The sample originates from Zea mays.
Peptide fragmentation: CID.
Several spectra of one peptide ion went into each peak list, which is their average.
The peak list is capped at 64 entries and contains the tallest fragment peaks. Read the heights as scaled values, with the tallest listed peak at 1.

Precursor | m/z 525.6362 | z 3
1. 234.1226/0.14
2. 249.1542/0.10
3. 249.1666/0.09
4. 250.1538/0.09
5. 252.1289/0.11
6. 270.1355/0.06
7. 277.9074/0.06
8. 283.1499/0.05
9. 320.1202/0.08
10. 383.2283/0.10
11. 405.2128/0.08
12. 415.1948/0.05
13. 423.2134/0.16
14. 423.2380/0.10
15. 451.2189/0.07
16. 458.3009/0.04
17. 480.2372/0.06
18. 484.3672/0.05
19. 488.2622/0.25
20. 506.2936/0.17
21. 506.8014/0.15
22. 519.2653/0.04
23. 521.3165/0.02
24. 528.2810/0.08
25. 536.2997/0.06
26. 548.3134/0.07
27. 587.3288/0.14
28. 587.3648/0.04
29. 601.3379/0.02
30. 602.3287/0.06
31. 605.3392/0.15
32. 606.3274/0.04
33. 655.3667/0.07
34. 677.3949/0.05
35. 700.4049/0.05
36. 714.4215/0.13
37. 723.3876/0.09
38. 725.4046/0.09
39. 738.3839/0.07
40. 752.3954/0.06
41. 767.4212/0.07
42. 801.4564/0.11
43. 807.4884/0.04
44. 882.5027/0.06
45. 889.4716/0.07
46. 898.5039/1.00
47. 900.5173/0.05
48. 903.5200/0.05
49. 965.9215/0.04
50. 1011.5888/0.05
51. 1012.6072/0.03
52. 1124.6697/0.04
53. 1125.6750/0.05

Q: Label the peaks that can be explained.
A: 488.2622 is y4+, 601.3379 is y5+, 714.4215 is y6+, 801.4564 is y7+, 898.5039 is y8+, 1011.5888 is y9+, 506.2936 is y9++, 1124.6697 is y10+, 451.2189 is b4+, 249.1542 is a2+, 423.2134 is a4+, 548.3134 is int PSLLH, 605.3392 is int PSLLHG, 506.8014 is y9++ 13C, 1012.6072 is y9+ 13C, 1125.6750 is y10+ 13C

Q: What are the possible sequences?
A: LYSSLLPSLLHGFK - 99%

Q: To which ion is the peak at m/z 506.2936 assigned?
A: Identity of m/z 506.2936: y9++ - the last 9 residues (LPSLLHGFK), charge 2+.

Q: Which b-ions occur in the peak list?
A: b4.

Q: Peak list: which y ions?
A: y4, y5, y6, y7, y8, y9 and y10.

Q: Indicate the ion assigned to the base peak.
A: The ion at m/z 898.5039 is y8+, corresponding to the last 8 residues (PSLLHGFK), charge 1+.